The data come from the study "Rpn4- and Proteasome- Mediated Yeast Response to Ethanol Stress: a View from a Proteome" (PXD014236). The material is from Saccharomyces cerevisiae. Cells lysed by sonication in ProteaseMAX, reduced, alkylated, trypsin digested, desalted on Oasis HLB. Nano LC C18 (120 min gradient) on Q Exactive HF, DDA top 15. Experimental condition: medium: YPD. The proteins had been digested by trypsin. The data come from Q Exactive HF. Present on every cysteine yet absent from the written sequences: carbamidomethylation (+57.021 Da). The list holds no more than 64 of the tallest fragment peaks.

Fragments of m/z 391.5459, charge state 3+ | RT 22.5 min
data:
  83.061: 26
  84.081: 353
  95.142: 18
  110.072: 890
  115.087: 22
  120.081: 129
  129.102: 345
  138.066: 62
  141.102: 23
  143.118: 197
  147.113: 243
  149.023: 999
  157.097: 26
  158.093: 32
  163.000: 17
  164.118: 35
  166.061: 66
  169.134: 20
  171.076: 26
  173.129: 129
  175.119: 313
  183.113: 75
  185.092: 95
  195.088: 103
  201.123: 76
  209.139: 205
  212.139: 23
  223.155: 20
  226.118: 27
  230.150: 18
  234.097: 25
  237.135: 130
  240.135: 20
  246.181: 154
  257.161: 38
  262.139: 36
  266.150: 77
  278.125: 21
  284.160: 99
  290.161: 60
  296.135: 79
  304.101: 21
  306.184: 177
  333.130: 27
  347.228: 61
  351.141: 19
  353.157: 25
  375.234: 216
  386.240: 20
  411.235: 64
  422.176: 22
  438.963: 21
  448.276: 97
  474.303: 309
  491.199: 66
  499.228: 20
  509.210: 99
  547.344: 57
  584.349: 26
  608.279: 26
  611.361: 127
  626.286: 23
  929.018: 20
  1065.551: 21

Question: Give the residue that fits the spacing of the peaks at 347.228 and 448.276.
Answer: It works out to 101.048, which fits threonine (T) (residue mass 101.048).

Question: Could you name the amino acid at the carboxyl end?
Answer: Lysine (K).

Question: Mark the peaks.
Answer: 84.081: imm K-NH3, 110.072: imm H, 129.102: y1-H2O, 147.113: y1, 246.181: y2, 278.125: b3-H2O, 296.135: b3, 347.228: y3, 353.157: b4, 422.176: b5-H2O, 448.276: y4, 509.210: b6-H2O, 547.344: y5, 608.279: b7-H2O, 626.286: b7

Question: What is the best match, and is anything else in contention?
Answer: TGHGSSVVTTVK
Certainty: very strong